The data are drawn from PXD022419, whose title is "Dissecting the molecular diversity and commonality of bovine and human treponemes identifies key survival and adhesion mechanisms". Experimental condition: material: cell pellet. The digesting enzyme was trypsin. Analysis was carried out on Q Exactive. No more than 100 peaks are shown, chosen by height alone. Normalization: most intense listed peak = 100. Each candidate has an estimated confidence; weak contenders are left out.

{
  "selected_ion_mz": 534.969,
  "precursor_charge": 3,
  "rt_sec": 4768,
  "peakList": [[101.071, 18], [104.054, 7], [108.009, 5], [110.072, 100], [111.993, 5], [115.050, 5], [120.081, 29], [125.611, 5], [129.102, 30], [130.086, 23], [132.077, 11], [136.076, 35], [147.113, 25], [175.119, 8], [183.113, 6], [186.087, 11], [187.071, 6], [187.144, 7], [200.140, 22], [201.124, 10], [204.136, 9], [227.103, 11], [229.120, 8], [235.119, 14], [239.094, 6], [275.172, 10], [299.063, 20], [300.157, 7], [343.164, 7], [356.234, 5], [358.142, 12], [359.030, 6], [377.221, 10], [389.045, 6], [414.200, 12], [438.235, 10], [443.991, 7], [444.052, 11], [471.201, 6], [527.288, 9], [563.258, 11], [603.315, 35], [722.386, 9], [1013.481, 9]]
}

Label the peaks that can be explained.
* 101.071 = immonium Q
* 129.102 = y1-18
* 130.086 = y1-17
* 136.076 = immonium Y
* 147.113 = y1
* 200.140 = a2
* 204.136 = y2
* 275.172 = y3
* 300.157 = int. LDA
* 343.164 = b3
* 414.200 = b4
* 438.235 = y4
* 527.288 = b5
* 722.386 = y7

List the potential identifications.
#1 NLDALQLIANVYAGK | very high, 99%

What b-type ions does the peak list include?
b3, b4 and b5.